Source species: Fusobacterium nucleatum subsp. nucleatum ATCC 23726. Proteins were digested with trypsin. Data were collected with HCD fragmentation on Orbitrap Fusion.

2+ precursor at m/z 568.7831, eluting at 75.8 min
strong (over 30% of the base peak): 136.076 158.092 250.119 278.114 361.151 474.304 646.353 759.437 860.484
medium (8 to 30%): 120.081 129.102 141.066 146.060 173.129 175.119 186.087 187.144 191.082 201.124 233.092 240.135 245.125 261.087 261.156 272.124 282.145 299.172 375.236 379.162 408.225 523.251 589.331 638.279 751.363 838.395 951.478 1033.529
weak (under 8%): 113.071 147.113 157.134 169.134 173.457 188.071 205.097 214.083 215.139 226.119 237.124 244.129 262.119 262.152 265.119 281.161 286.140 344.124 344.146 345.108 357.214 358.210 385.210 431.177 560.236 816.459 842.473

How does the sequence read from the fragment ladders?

Precursor (2+) at m/z 568.7831: neutral mass 1135.552 Da.

With water plus a proton (19.018) as the starting point, the y ladder from the C-terminus reads:
y1 147.113: +128.095 = K
y2 261.156: +114.043 = N
y3 408.225: +147.069 = F
y4 523.251: +115.026 = D
y5 638.279: +115.028 = D
y6 751.363: +113.084 = L/I
y7 838.395: +87.032 = S
y8 951.478: +113.083 = L/I
Interval from the last y ion to the full peptide (MH+): 185.08 = a gap (could be A + N, or G + Q, in either order)

b ions in order from the N-terminus, measured from a proton (1.007):
b2 186.087: +185.080 = a gap (could be A + N, or G + Q, in either order)
b3 299.172: +113.085 = L/I

Result: <gap 185.080>LSLDDFNK, incomplete where a mass is shown. Read L as L or I.

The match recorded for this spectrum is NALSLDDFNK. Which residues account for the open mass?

185.080: NA, 185.080 by calculation
Whole peptide: calculated 1135.551 Da, measured 1135.552.

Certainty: firm, 99%
Fragment matches: 147.113 [y1] | 261.156 [y2] | 408.225 [y3] | 523.251 [y4] | 638.279 [y5] | 751.363 [y6] | 838.395 [y7] | 951.478 [y8] | 186.087 [b2] | 299.172 [b3] | 129.102 [y1-H2O] | 244.129 [y2-NH3] | 281.161 [b3-H2O] | 282.145 [b3-NH3] | 158.092 [a2] | 344.146 [LDD internal] | 431.177 [SLDD internal] | 120.081 [immonium F]
Probable second peptide in the scan: NYTIGDVISR/2 at m/z 569.30, with 175.119 [y1] | 262.152 [y2] | 278.114 [b2] | 375.236 [y3] | 379.162 [b3] | 474.304 [y4] | 589.331 [y5] | 646.353 [y6] | 759.437 [y7] | 860.484 [y8]